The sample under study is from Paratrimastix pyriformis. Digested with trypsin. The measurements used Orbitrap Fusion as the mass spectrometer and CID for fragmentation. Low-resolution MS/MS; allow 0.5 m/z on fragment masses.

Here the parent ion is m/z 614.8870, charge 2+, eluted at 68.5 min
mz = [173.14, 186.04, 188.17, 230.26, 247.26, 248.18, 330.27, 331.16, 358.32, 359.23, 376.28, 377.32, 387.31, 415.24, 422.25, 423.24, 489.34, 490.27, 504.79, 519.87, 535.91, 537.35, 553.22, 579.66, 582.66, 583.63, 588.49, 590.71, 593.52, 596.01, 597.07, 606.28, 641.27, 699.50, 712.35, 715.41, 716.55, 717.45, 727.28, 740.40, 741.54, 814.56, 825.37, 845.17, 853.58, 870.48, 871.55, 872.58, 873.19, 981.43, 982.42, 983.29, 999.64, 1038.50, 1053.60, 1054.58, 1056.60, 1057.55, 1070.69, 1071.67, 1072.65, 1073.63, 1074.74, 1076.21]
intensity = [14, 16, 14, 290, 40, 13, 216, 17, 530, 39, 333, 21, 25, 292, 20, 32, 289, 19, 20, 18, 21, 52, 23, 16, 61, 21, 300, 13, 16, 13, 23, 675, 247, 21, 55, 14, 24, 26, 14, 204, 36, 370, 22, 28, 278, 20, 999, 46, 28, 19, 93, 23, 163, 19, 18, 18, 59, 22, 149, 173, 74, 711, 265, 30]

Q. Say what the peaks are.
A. [(376.28, "y1+ +K[TMT6plex]"), (489.34, "y2+ +L"), (588.49, "y3+ +V"), (717.45, "y4+ +E"), (814.56, "y5+ +P"), (871.55, "y6+ +G"), (415.24, "b2+ +[TMT6plex]-QG"), (641.27, "b4+ +PE"), (740.40, "b5+ +V"), (699.50, "y4-H2O+"), (330.27, "a1+"), (387.31, "a2+"), (712.35, "a5+"), (358.32, "b1+ or y1-H2O+"), (853.58, "b6+ or y6-H2O+"), (606.28, "prec-H2O++"), (377.32, "y1+ iso1"), (490.27, "y2+ iso1"), (741.54, "b5+ iso1"), (872.58, "y6+ iso1")]

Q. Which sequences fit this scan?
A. {"[TMT6plex]-QGPEVLK[TMT6plex]": "high"}

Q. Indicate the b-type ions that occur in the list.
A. b2, b4 and b5.